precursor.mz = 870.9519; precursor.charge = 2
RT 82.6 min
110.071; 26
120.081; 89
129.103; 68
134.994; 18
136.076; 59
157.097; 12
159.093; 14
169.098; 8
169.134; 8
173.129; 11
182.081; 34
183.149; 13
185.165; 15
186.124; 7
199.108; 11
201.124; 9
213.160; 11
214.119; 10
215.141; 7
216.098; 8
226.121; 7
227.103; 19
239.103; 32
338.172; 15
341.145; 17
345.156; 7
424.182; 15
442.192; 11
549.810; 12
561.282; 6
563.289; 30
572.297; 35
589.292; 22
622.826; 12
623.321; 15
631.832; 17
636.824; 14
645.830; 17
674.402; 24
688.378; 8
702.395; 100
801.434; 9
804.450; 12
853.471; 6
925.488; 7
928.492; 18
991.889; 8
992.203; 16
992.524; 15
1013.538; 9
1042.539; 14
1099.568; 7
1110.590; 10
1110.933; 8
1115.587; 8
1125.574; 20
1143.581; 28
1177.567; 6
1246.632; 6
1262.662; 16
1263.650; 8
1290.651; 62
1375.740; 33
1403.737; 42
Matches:
1. FRDGLLPENTFIVGY (prob. 99%)
Mods: none
Chemical formula: C82H121N19O23
Calculated monoisotopic mass: 1739.8883 Da
Precursor mass error: +0.6 ppm
Share of listed intensity explained: 69%
Backbone bonds with an ion: 8 of 14
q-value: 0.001
Stretches of unproven order: F1-L6, P7-E8
Peak assignments:
immonium F	120.081
int VG-CO	129.103
immonium Y	136.076
int VG	157.097
y1	182.081
int IV-CO	185.165
int PE-CO	199.108
int IV	213.160
int NT	216.098
int PE	227.103
y2	239.103
y3	338.172
int PEN	341.145
int PENT	442.192
b10-H2O²⁺	563.289
b10²⁺	572.297
b11-H2O²⁺	636.824
b11²⁺	645.830
a6	674.402
b6	702.395
b8	928.492
b9	1042.539
a10	1115.587
b10-H2O	1125.574
b10	1143.581
a11	1262.662
b11	1290.651
a12	1375.740
b12	1403.737

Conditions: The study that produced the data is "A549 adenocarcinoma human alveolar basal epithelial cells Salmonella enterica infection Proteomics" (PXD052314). Species listed for the study: Escherichia coli and Homo sapiens. The sample: strain: A549; material: cells. The spectra come from peptides that were not subjected to protease digestion. Instrument: Orbitrap Exploris 480, HCD.